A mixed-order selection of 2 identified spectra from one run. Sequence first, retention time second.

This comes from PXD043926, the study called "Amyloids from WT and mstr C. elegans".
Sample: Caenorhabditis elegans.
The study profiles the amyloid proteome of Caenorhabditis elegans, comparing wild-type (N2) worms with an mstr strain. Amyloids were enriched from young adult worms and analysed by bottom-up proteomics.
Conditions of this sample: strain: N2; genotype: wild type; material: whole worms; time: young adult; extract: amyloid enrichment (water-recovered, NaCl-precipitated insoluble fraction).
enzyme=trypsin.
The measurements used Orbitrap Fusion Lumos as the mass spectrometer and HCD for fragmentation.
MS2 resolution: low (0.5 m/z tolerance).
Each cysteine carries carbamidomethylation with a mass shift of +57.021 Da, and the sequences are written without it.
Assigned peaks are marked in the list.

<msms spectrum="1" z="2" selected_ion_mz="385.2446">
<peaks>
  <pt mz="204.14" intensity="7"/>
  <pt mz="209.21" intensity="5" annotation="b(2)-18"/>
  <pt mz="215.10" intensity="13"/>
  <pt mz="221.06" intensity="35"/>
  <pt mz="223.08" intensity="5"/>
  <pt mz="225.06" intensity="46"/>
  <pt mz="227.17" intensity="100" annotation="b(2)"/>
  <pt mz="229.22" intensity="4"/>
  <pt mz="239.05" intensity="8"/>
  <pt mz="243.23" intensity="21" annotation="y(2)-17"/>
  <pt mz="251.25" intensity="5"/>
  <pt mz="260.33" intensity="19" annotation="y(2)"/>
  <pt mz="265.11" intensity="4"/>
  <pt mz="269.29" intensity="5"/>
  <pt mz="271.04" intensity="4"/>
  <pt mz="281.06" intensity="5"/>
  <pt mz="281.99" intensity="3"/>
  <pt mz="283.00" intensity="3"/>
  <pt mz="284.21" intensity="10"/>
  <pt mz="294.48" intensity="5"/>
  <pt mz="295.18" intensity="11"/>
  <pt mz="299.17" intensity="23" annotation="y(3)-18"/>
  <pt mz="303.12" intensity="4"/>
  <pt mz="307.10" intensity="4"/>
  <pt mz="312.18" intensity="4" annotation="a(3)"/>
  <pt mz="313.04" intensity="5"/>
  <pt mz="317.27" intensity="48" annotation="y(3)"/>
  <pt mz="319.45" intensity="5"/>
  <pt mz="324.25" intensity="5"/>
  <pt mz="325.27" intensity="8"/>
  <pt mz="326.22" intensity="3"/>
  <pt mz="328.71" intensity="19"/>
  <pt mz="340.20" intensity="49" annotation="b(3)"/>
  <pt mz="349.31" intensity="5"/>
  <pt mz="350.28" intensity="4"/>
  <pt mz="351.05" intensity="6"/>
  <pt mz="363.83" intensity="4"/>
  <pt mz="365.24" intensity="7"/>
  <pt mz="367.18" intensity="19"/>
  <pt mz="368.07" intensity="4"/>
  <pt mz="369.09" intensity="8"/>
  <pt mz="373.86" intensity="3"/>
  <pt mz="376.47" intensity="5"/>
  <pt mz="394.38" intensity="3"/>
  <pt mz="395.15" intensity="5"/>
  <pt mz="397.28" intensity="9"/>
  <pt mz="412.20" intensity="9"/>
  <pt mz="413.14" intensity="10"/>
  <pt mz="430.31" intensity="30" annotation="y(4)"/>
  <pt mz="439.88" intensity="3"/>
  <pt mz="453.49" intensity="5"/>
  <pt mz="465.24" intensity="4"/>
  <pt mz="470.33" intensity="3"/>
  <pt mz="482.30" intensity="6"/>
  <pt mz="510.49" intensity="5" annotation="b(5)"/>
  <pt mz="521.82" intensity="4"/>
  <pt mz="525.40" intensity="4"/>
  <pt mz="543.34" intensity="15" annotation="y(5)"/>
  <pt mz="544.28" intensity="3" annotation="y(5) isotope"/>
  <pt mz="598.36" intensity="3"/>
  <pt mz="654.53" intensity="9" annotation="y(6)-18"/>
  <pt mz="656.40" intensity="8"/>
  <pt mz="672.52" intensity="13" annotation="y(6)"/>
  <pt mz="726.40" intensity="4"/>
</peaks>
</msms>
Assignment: PEIIGKL
Confidence: 99%
Also possible: none in contention
RT: 23.9 min

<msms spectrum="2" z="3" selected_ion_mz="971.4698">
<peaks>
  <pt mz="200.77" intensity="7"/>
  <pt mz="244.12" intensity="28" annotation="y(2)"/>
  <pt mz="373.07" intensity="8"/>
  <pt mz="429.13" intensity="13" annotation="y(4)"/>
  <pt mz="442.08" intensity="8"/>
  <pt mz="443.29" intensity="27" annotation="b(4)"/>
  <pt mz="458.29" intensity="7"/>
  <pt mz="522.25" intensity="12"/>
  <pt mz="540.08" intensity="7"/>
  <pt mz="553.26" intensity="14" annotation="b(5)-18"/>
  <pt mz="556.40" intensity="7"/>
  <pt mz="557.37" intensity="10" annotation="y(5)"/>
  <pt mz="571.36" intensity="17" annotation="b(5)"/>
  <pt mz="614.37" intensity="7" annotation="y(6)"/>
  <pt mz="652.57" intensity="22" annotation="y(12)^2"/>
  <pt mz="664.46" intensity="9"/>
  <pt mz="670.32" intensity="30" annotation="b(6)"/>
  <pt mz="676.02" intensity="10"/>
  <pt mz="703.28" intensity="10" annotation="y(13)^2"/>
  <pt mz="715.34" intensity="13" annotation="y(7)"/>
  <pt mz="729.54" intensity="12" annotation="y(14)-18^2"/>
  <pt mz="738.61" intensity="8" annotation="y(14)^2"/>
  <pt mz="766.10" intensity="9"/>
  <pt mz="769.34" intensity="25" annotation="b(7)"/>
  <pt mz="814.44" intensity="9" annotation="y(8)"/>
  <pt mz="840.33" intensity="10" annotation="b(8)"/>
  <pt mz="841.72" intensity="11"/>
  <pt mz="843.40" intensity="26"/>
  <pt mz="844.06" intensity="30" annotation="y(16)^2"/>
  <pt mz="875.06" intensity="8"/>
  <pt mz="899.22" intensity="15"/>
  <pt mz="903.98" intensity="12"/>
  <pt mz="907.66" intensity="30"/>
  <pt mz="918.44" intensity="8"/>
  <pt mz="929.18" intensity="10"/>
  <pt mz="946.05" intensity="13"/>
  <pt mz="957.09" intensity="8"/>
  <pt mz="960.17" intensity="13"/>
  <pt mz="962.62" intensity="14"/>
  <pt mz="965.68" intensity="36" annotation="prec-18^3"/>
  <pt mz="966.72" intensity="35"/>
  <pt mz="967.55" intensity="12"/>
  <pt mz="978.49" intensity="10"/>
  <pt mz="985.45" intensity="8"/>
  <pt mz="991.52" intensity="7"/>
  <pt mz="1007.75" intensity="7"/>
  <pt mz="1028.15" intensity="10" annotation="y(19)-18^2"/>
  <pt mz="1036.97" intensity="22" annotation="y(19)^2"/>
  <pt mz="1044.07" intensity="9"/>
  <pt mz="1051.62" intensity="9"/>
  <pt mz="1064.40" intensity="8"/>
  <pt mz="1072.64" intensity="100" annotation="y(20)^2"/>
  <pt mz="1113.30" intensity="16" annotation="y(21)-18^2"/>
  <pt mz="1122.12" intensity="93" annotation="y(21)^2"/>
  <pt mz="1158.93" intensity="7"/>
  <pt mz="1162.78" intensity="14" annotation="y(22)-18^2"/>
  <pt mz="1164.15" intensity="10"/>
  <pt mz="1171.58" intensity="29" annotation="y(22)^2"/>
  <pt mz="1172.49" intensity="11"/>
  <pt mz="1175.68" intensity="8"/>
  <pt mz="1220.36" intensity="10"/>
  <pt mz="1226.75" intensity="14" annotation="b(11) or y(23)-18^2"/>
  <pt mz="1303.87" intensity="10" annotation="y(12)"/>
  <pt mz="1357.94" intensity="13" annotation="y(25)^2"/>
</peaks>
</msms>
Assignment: PTEDQVVAEEQPNATMETKVTGQGQPK
Confidence: 99%
Also possible: none in contention
RT: 21.9 min